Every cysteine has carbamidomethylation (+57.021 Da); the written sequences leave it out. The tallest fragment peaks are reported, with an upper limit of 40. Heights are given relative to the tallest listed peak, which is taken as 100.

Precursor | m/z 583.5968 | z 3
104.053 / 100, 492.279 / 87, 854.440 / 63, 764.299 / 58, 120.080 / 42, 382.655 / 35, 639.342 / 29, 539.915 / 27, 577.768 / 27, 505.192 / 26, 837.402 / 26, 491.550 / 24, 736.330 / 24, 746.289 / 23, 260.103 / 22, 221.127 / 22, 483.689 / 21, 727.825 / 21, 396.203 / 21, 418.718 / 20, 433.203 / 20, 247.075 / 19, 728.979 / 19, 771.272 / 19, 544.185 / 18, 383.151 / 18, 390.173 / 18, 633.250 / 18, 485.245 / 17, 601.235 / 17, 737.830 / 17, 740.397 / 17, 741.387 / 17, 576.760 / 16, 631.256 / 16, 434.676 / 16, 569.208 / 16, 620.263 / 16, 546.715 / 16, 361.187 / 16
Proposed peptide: QMFGNADMNTFPTFK
Confidence: 90%
Molecular formula: C78H113N19O23S2; Error: -0.7 ppm; Explained intensity: 55%; Bonds covered: 6 of 14; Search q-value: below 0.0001; Source protein: ATP synthase peripheral stalk subunit F6, mitochondrial (ATP5PF, P18859); Observed mass: 1747.769 Da; Residues whose order the peaks leave open: Q1-M2, F3-D7, P12-K15
Ion assignments:
492.279 → y4
639.342 → y5
740.397 → y6
854.440 → y7
260.103 → b2
764.299 → b7
837.402 → y7-NH3
418.718 → y7-H2O^2+
577.768 → y10-NH3^2+
736.330 → y13-H2O^2+
631.256 → b6-H2O
746.289 → b7-H2O
247.075 → internal-DM
390.173 → internal-FGNA
104.053 → immonium M
120.080 → immonium F

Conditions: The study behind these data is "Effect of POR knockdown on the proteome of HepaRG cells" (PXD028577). Sample from Homo sapiens. Experimental condition: strain: HepaRG; material: differentiated HepaRG cells; genotype: vector control. enzyme=trypsin. These spectra were measured on 6550 iFunnel Q-TOF LC/MS.